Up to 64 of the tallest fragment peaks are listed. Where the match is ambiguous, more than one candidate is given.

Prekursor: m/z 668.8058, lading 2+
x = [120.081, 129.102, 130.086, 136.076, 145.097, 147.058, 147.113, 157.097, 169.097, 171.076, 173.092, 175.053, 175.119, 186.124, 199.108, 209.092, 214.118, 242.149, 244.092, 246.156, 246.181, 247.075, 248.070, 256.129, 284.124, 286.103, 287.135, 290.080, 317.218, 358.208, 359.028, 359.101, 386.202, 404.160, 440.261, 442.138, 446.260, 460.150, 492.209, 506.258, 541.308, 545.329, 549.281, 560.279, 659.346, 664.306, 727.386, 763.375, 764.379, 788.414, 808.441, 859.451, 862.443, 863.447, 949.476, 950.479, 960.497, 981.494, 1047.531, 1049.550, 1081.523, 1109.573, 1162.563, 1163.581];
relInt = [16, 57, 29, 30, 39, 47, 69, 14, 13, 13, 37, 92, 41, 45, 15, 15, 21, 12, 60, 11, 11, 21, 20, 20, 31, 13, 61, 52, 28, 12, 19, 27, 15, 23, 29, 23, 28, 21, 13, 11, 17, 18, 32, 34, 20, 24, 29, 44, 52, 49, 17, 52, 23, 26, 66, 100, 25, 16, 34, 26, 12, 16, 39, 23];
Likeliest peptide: [Carbamyl]-MDSTANEVEAVK (confidence 90%)
Precursor mass error: -0.4 ppm
Fragment annotation:
147.113 y1
246.181 y2
317.218 y3
446.260 y4
545.329 y5
788.414 y7
859.451 y8
960.497 y9
1047.531 y10
1162.563 y11
175.053 b1
290.080 b2
129.102 y1-H2O
130.086 y1-NH3
359.101 b3-H2O
460.150 b4-H2O
147.058 a1
287.135 int. TAN

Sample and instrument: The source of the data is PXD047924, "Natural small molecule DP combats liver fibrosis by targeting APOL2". The sample was sourced from Homo sapiens. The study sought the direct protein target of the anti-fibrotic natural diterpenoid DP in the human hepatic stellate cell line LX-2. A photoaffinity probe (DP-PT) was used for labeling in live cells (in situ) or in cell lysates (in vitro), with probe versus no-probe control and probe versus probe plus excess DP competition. Conditions of this sample: strain: LX-2; material: hepatic stellate cells (live-cell labeling); comparison: 10 µM DP-PT probe versus no-probe control. Digestion enzyme: trypsin. These are HCD spectra acquired on Q Exactive.